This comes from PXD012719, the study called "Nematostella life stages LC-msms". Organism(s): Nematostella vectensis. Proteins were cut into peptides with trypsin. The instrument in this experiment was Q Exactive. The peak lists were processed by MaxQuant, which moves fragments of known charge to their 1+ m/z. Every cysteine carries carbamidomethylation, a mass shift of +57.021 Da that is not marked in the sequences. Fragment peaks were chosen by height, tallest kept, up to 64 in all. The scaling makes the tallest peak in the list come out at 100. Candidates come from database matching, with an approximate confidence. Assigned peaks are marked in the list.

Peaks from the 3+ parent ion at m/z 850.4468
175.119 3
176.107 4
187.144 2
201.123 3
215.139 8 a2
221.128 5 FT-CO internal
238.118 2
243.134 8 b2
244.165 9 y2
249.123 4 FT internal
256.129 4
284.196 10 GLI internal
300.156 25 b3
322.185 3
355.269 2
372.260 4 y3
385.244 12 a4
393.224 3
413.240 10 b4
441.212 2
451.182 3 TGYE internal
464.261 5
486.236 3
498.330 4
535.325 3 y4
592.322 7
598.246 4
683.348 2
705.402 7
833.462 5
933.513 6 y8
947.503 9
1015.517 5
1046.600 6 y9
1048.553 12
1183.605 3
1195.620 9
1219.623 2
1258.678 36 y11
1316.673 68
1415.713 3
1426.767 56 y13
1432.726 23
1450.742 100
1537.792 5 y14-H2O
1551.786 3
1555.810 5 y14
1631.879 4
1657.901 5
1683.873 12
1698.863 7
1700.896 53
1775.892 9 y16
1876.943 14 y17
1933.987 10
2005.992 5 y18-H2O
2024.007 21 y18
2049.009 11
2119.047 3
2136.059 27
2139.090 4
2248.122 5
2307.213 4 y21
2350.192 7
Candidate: LEGLIFTGYEPAPDLGNNIYKPK
Confidence: secure, 99%
PTMs: none | Formula: C119H181N27O35 | Cleavages seen: 14 of 22 | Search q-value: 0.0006 | Protein: Secreted protein (NEMVEDRAFT_v1g244126, A7SBG0) | Organism: Nematostella vectensis | Observed mass: 2548.319 Da | Stretches of unproven order: L1-E2, G8-Y9, P11-A12, P13-D14, G16-I19, P22-K23